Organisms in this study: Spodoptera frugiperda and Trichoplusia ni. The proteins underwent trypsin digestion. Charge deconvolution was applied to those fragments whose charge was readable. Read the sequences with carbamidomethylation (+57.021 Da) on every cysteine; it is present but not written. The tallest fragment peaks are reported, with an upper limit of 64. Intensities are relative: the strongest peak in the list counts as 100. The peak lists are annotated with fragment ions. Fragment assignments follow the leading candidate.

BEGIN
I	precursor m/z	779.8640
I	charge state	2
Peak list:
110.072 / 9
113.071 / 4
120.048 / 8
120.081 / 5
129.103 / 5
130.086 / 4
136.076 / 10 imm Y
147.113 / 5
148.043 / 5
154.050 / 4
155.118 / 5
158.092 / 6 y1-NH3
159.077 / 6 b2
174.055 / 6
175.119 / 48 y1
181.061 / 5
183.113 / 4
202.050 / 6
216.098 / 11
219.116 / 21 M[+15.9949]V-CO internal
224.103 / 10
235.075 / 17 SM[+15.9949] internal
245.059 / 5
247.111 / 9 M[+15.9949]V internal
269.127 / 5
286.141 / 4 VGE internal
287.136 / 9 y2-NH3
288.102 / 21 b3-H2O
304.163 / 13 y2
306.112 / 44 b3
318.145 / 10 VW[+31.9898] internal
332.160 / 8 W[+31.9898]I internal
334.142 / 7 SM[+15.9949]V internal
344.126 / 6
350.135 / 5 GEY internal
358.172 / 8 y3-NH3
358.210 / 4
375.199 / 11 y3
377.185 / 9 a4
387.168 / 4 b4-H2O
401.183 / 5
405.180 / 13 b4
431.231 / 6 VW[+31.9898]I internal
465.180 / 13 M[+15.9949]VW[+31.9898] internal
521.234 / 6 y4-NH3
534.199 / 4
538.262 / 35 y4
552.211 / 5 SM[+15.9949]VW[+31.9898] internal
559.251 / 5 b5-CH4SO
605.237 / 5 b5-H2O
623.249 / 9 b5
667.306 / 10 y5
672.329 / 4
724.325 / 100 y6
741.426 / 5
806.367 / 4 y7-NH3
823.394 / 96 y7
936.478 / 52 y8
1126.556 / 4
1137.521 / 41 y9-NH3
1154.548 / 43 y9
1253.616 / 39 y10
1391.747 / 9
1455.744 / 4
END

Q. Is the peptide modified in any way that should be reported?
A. Yes: oxidation on M3 and dioxidation on W5.

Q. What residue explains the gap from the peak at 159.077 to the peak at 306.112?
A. The gap amounts to 147.035; the matching residue is methionine (M) with oxidation at residue mass 147.035.

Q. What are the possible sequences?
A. ASM[+15.9949]VW[+31.9898]IVGEYAER
Confidence in the match: 90%
Other contenders: -

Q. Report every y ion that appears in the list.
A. y1, y2, y3, y4, y5, y6, y7, y8, y9 and y10.